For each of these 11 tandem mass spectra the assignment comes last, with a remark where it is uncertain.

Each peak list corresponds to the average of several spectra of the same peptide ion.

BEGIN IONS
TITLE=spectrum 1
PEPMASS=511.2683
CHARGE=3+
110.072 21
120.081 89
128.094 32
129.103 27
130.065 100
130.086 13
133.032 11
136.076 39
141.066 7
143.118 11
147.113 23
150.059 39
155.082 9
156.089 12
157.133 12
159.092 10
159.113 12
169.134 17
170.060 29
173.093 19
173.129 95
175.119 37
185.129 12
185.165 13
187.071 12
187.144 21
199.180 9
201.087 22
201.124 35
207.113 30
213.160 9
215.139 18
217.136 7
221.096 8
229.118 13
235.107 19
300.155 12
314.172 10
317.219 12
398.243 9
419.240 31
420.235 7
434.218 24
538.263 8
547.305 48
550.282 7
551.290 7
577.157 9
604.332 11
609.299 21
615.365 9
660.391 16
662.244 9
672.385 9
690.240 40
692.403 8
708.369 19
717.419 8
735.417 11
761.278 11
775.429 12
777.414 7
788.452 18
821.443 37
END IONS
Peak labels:
y1 +R: 175.119
y3 +PF: 419.240
y5 +PV: 615.365
y6 +G: 672.385
Imm-F: 120.081
Suggested sequence: QFLDGIADGPVPFR
Reliability: 0.90
Not ruled out: none

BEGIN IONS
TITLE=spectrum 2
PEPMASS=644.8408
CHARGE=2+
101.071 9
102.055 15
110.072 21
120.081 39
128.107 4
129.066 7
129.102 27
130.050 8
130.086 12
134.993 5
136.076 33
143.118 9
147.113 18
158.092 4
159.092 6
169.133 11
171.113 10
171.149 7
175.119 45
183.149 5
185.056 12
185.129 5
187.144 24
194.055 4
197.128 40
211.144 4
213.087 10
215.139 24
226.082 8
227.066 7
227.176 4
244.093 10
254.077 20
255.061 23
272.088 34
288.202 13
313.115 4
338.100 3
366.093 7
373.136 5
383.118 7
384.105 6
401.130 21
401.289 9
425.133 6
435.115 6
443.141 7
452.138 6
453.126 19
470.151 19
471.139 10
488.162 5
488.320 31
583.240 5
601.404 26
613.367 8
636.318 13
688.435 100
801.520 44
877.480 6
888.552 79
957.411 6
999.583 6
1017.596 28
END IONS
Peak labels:
y1 +R: 175.119
y2 +L: 288.202
y3 +I: 401.289
y4 +S: 488.320
y5 +L: 601.404
y6 +S: 688.435
y7 +L: 801.520
y8 +S: 888.552
y9 +E: 1017.596
b2 +(ac)-DN: 272.088
b3 +E: 401.130
b4 +S: 488.162
y1-NH3: 158.092
y9-H2O: 999.583
b2-H2O: 254.077
b2-NH3: 255.061
b3-H2O: 383.118
b3-NH3: 384.105
b4-H2O: 470.151
b4-NH3: 471.139
b5-H2O: 583.240
a1: 130.050
a2: 244.093
a3: 373.136
internal IL: 227.176
Imm-E: 102.055
Suggested sequence: (ac)-DNESLSLSILR
Reliability: 0.99
Not ruled out: none

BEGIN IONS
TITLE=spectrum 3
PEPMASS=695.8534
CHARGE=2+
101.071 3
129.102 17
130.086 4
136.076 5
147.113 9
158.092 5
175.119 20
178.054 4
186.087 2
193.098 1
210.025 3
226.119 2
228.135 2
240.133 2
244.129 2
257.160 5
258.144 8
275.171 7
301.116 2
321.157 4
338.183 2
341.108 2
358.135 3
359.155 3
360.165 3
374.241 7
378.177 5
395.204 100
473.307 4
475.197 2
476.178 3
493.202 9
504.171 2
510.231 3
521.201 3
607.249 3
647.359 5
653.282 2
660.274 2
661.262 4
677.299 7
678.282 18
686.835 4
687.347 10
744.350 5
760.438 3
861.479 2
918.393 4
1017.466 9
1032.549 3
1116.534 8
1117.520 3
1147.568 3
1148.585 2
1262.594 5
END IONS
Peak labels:
y1 +K: 147.113
y2 +Q: 275.171
y3 +V: 374.241
y4 +V: 473.307
y5 +M(carb): 647.359
y6 +I: 760.438
y7 +T: 861.479
y9 +GN: 1032.549
y10 +D: 1147.568
y11 +D: 1262.594
b2 +KD: 244.129
b3 +D: 359.155
b7: 744.350
b8 +M(carb): 918.393
b9 +V: 1017.466
b10 +V: 1116.534
y1-H2O: 129.102
y1-NH3: 130.086
y2-H2O: 257.160
y2-NH3: 258.144
b2-H2O: 226.119
precursor-NH3^2: 687.347
Imm-Q: 101.071
b10 M+1: 1117.520
y10 M+1: 1148.585
Suggested sequence: KDDGNTIM(carb)VVQK
Reliability: 0.99
Not ruled out: none

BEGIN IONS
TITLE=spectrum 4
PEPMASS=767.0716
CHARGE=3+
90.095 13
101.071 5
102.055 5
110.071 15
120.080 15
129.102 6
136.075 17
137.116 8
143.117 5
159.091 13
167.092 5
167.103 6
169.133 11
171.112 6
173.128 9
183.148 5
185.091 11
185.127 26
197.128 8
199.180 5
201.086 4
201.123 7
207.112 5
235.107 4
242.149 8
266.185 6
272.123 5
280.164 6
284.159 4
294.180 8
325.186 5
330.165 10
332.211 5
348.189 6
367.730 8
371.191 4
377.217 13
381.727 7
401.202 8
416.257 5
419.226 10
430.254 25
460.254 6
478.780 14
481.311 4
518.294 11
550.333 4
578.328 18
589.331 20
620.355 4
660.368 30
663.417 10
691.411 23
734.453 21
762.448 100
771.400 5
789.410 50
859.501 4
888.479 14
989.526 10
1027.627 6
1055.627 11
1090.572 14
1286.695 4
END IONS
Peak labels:
a1: 102.055
Imm-Y: 136.075
Suggested sequence: (cm)-AIVMPNLAPPVTTVEAAVAYR(cm)
Reliability: 0.45
Not ruled out: M(ox)KILSVSQQSLERYSAVSEK, probability 0.15; YIVDGAAVAEMKGIIERHQAK, probability 0.10
Different peptides fit this precursor.

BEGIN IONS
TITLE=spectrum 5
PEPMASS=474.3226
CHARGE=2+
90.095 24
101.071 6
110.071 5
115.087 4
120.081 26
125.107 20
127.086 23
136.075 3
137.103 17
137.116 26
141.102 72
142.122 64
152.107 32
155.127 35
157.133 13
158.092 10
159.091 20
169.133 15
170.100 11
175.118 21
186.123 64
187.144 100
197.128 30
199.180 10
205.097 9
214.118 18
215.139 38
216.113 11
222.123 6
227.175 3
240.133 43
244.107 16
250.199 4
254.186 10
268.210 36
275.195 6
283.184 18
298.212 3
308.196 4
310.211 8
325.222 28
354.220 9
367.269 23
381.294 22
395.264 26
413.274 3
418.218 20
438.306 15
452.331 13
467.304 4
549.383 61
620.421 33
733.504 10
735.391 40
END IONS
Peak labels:
y1 +K(+8): 155.127
y2 +L: 268.210
y3 +L: 381.294
y4 +A: 452.331
y5 +P: 549.383
y5^2: 275.195
y6 +A: 620.421
y7 +I: 733.504
b2 +LT: 215.139
y1-H2O: 137.116
y2-H2O: 250.199
b2-H2O: 197.128
b3-H2O: 310.211
a2: 187.144
internal APA: 240.133
internal ALL: 298.212
internal PALL: 395.264
Suggested sequence: LTIAPALLK(+8)
Reliability: 0.99
Not ruled out: none

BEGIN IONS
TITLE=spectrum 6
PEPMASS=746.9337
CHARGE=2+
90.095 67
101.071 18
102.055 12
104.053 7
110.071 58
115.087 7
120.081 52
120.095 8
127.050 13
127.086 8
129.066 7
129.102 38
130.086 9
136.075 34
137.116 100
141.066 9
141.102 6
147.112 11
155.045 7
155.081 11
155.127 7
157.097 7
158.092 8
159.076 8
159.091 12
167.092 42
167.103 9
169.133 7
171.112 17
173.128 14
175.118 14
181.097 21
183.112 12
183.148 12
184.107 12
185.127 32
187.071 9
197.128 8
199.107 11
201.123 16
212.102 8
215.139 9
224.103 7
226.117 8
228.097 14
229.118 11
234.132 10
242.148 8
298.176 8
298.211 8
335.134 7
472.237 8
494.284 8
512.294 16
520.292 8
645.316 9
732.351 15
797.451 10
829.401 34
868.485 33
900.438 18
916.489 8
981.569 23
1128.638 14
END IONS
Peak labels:
y1 +R(+10): 185.127
y7: 797.451
y8 +A: 868.485
y9 +I: 981.569
y10 +F: 1128.638
b2 +LD: 229.118
b4 +K(+8)F: 512.294
b4-H2O: 494.284
a2: 201.123
Imm-Q: 101.071
Imm-F: 120.081
Suggested sequence: LDK(+8)FIAQQLGVSR(+10)
Reliability: 0.99
Not ruled out: none

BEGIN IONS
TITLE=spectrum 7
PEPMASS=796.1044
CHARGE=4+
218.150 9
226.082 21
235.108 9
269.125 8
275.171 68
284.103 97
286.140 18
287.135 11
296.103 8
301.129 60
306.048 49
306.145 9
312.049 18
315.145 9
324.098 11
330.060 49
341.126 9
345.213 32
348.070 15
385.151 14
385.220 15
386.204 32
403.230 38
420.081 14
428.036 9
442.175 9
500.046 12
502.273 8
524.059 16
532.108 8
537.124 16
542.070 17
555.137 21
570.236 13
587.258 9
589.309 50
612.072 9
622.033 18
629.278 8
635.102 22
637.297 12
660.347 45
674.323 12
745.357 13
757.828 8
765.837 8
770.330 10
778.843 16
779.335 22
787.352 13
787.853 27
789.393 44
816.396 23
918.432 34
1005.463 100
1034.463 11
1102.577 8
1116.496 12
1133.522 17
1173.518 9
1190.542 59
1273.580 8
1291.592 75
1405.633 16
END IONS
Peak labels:
y2 +AK: 218.150
y3 +G: 275.171
y4 +Q: 403.230
y5 +W: 589.309
y6 +A: 660.347
y7 +E: 789.393
y8 +E: 918.432
y9 +S: 1005.463
y10 +Q: 1133.522
y11 +G: 1190.542
y12 +T: 1291.592
y13 +N: 1405.633
y4-H2O: 385.220
y4-NH3: 386.204
y10-NH3: 1116.496
y11-NH3: 1173.518
y11-NH3^2: 587.258
y12-H2O: 1273.580
y12-H2O^2: 637.297
y14-NH3^2: 787.853
internal YA: 235.108
internal TGQ-H2O: 269.125
internal TGQ: 287.135
internal WN: 301.129
internal WQ: 315.145
Suggested sequence: PGTTEAQCNYYYAKWNTGQSEEAWQGAK
Reliability: 0.90
Not ruled out: none

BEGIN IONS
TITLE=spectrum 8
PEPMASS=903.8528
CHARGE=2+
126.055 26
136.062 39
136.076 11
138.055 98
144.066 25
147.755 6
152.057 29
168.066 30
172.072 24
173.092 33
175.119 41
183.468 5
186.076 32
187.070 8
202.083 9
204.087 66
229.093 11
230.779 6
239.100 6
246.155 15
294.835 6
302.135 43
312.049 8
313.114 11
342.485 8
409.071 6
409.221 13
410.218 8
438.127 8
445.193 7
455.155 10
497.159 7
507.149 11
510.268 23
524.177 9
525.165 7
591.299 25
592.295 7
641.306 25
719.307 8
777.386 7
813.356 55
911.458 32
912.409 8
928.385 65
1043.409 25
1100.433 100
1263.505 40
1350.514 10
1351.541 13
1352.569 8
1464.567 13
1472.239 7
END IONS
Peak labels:
y1 +R: 175.119
y2 +A: 246.155
y3 +Y: 409.221
y4 +T: 510.268
b2 +GN: 172.072
b3 +G: 229.093
b5-NH3: 455.155
Imm-Y: 136.076
Suggested sequence: GNGENSYGGNGDM(co2)TYAR
Reliability: 0.90
Not ruled out: none

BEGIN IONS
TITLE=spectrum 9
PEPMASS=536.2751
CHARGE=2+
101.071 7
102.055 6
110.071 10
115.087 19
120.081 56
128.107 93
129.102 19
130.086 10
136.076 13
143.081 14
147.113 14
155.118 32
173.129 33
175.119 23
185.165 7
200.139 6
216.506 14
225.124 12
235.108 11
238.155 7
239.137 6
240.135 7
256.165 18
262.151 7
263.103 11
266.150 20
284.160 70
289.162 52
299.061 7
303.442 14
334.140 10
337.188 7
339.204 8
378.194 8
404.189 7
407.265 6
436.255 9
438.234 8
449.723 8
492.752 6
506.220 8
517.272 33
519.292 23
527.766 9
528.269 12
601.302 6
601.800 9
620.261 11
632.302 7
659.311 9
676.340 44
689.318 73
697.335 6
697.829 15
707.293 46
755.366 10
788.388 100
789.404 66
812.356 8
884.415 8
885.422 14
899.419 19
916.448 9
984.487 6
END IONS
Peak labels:
y1 +R: 175.119
y2 +N: 289.162
y3 +D: 404.189
y4 +L: 517.272
y5 +D: 632.302
y6 +G: 689.318
y7 +V: 788.388
y8 +Q: 916.448
b2 +(ac)-LQ: 284.160
y8-NH3: 899.419
y8-H2O^2: 449.723
b2-H2O: 266.150
a1: 128.107
a2: 256.165
precursor-NH3^2: 527.766
Imm-Q: 101.071
y7 M+1: 789.404
Suggested sequence: (ac)-LQVGDLDNR
Reliability: 0.99
Not ruled out: none

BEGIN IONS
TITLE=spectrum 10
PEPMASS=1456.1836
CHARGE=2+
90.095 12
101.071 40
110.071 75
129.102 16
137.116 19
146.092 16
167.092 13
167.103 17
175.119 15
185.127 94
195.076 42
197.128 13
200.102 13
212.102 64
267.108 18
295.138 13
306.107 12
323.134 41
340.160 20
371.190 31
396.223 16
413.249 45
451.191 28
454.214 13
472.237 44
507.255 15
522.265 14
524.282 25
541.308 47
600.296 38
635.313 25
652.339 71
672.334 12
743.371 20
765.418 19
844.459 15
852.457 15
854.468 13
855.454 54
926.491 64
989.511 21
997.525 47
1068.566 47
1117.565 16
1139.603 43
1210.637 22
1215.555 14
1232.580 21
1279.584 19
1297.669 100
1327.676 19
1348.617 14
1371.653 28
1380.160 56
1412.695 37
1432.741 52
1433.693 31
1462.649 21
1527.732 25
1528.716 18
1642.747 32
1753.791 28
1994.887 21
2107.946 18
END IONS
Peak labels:
b2 +LA: 185.127
y14-NH3: 1327.676
b7-H2O: 852.457
Imm-Q: 101.071
Imm-H: 110.071
Suggested sequence: LAQM(cam)QQLSHQDDDSAAAAALAAQTGER(cam)
Reliability: 0.40
Not ruled out: GWANLNTKDTNVWEGDYQM(ox)VGRQGR, probability 0.15; LAQMQQLSH(cam)QDDDSAAAAALAAQTGER(cam), probability 0.10

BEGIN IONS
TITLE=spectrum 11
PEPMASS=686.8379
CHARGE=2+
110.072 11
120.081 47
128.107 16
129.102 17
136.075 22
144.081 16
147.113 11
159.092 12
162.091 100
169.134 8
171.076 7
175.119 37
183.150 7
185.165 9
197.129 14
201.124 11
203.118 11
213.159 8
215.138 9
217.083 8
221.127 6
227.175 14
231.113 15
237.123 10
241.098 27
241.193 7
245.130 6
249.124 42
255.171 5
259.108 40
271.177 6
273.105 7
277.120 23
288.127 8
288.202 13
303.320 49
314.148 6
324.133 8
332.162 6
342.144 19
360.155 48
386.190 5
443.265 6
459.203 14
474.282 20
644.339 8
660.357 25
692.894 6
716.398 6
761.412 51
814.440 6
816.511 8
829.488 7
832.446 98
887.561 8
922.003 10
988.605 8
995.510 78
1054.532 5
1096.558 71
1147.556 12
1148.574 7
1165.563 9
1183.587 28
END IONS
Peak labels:
y1 +R: 175.119
y2 +I: 288.202
y3 +W: 474.282
y4 +W: 660.357
y5 +T: 761.412
y6 +A: 832.446
y7 +Y: 995.510
y8 +T: 1096.558
y9 +S: 1183.587
b2 +(ac)-FS: 277.120
y2-NH3: 271.177
y6-H2O: 814.440
b2-H2O: 259.108
b3-H2O: 360.155
a1: 162.091
a2: 249.124
Imm-F: 120.081
Imm-Y: 136.075
Imm-W: 159.092
Suggested sequence: (ac)-FSTYATWWIR
Reliability: 0.99
Not ruled out: none

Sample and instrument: Organism: Escherichia coli. For these spectra the fragmentation method was HCD.